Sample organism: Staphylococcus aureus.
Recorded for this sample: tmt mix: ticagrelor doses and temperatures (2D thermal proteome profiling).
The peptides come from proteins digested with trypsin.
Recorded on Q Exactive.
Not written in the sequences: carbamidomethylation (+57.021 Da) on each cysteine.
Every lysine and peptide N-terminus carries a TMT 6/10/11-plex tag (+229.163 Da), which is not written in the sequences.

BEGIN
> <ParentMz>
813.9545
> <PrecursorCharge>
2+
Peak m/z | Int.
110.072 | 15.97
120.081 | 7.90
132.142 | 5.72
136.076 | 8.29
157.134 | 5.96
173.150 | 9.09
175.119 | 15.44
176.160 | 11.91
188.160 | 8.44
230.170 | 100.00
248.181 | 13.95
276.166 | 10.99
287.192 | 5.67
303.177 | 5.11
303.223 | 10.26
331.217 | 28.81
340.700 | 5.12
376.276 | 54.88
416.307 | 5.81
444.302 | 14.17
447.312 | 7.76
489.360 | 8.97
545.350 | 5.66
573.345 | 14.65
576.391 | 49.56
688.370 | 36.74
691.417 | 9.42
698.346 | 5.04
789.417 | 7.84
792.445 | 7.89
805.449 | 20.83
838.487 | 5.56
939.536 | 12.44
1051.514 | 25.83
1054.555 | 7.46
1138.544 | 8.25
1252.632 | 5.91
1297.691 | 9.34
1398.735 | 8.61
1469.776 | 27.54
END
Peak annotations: [(376.276, "y1 +K"), (489.360, "y2 +I"), (576.391, "y3 +S"), (691.417, "y4 +D"), (838.487, "y5 +F"), (939.536, "y6 +T"), (1054.555, "y7 +D"), (331.217, "b1 +T"), (444.302, "b2 +L"), (573.345, "b3 +E"), (688.370, "b4 +D"), (789.417, "b5 +T"), (1051.514, "b7 +FD"), (1138.544, "b8 +S"), (303.223, "a1"), (416.307, "a2"), (545.350, "a3"), (120.081, "Imm-F"), (230.170, "whole tag")]
Rank 1: TLEDTFDSIK
Match probability: 99%
Lower-ranked matches: none
Molecular formula: C67[13C]8H121N13[15N]2O24; Calculated monoisotopic mass: 1625.8918 Da; Mass error: +1.6 ppm; Matched intensity: 66%; Protein: L-lactate dehydrogenase (ldh2, A0A5S9I544); Position in protein: 305-314; Residues whose order the peaks leave open: none